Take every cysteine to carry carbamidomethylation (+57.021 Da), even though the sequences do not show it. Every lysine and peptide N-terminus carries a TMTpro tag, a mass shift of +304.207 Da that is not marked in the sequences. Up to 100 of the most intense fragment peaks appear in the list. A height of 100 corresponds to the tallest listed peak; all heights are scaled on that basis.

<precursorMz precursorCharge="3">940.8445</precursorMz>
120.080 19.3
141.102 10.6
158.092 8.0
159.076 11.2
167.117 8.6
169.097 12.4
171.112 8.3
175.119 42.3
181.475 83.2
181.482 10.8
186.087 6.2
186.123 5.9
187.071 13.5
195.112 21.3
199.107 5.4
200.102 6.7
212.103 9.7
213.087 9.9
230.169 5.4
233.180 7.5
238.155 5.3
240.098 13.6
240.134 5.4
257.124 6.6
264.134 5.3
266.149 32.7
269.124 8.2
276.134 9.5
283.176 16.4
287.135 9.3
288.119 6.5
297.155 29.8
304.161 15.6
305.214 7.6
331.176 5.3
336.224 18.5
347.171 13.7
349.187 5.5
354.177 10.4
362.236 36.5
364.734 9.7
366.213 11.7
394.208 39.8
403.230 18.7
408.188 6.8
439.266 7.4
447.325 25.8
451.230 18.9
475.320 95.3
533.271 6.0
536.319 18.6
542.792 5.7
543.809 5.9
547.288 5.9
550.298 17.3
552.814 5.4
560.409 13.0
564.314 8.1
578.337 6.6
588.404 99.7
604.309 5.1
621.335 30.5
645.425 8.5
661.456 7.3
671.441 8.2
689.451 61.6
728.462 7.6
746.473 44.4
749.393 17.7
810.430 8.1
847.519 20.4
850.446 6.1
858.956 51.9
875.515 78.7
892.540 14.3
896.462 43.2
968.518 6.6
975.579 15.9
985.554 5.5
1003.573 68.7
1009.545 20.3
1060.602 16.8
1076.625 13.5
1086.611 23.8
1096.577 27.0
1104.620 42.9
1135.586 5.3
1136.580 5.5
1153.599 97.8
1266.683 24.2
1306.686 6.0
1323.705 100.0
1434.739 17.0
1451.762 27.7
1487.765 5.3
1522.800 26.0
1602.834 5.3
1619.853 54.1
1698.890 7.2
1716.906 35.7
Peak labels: 175.119 [y1+], 304.161 [y2+], 403.230 [y3+], 550.298 [y4+], 621.335 [y5+], 749.393 [y6+], 896.462 [y7+], 1009.545 [y8+], 1096.577 [y9+], 1153.599 [y10+], 1266.683 [y11+], 1323.705 [y12+], 1451.762 [y13+], 1522.800 [y14+], 1619.853 [y15+], 810.430 [y15++], 1716.906 [y16+], 858.956 [y16++], 362.236 [b1+], 475.320 [b2+], 588.404 [b3+], 689.451 [b4+], 746.473 [b5+], 875.515 [b6+], 1003.573 [b7+], 1104.620 [b8+], 158.092 [y1-NH3+], 287.135 [y2-NH3+], 533.271 [y4-NH3+], 604.309 [y5-NH3+], 1135.586 [y10-H2O+], 1136.580 [y10-NH3+], 1306.686 [y12-NH3+], 1434.739 [y13-NH3+], 1602.834 [y15-NH3+], 1698.890 [y16-H2O+], 850.446 [y16-NH3++], 671.441 [b4-H2O+], 728.462 [b5-H2O+], 985.554 [b7-H2O+], 1086.611 [b8-H2O+], 447.325 [a2+], 560.409 [a3+], 661.456 [a4+], 847.519 [a6+], 975.579 [a7+], 1076.625 [a8+], 141.102 [internal PA-CO], 159.076 [internal TG], 167.117 [internal PP-CO], 169.097 [internal PA], 171.112 [internal GL], 186.087 [internal QG], 187.071 [internal GE], 195.112 [internal PP], 199.107 [internal TP], 200.102 [internal AQ], 257.124 [internal AQG], 266.149 [internal PPA], 276.134 [internal FQ], 288.119 [internal TGE], 297.155 [internal PAQ], 347.171 [internal FQA], 354.177 [internal PAQG], 394.208 [internal PPAQ], 451.230 [internal PPAQG], 564.314 [internal PPAQGL], 120.080 [imm. F], 305.214 [intact tag]
Assignment: GLLTGEQTPPAQGLGSLFQAFVER (very strong)
Modified residues: only the fixed ones | Calculated mass: 2819.5142 Da | Error: -0.9 ppm | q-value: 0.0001 | From protein: Secernin-2 (Scrn2, Q8VCA8) | Taxon: Mus musculus | Measured neutral mass: 2819.512 Da | Stretches of unproven order: none

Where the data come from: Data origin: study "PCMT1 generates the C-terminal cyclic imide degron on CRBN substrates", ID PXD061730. Species listed for the study: Homo sapiens and Mus musculus. The protein sample was treated with trypsin for digestion. Acquisition details: instrument Orbitrap Eclipse, fragmentation HCD.